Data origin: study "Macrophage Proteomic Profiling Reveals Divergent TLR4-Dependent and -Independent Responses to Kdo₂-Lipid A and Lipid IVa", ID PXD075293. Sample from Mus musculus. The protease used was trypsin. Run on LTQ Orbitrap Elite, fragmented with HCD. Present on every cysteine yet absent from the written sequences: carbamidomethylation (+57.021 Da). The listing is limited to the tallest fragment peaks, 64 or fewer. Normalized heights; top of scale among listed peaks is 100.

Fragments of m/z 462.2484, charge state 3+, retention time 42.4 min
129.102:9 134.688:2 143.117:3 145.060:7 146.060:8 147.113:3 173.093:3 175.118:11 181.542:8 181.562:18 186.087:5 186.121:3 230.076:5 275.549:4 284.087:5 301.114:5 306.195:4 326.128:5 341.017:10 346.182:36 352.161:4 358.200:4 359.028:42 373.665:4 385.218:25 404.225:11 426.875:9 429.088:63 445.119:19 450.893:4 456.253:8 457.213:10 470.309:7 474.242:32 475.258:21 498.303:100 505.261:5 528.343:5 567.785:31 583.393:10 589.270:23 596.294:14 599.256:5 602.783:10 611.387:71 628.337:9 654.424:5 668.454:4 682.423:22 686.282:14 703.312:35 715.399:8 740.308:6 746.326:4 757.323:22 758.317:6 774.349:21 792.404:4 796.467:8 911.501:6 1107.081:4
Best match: RVEIIANDQGNR
Probability: 99%
PTMs: none; Bond coverage: 8 of 11; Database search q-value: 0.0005; Taxon: Mus musculus; Measured neutral mass: 1383.723 Da
Annotation:
129.102 9 ?
134.688 2 ?
143.117 3 ?
145.060 7 ?
146.060 8 ?
147.113 3 ?
173.093 3 ?
175.118 11 y1
181.542 8 ?
181.562 18 ?
186.087 5 AN internal
186.121 3 ?
230.076 5 ND internal
275.549 4 ?
284.087 5 ?
301.114 5 AND internal
306.195 4 b5(2+)
326.128 5 ?
341.017 10 ?
346.182 36 y3
352.161 4 y6(2+)
358.200 4 ?
359.028 42 ?
373.665 4 ?
385.218 25 b3
404.225 11 ?
426.875 9 ?
429.088 63 ?
445.119 19 ?
450.893 4 ?
456.253 8 b8(2+)
457.213 10 y4-NH3
470.309 7 a4
474.242 32 y4
475.258 21 ?
498.303 100 b4
505.261 5 ?
528.343 5 ?
567.785 31 ?
583.393 10 a5
589.270 23 y5
596.294 14 ?
599.256 5 ?
602.783 10 ?
611.387 71 b5
628.337 9 ?
654.424 5 ?
668.454 4 ?
682.423 22 b6
686.282 14 y6-NH3
703.312 35 y6
715.399 8 ?
740.308 6 ?
746.326 4 ?
757.323 22 y7-NH3
758.317 6 ?
774.349 21 y7
792.404 4 ?
796.467 8 b7
911.501 6 b8
1107.081 4 ?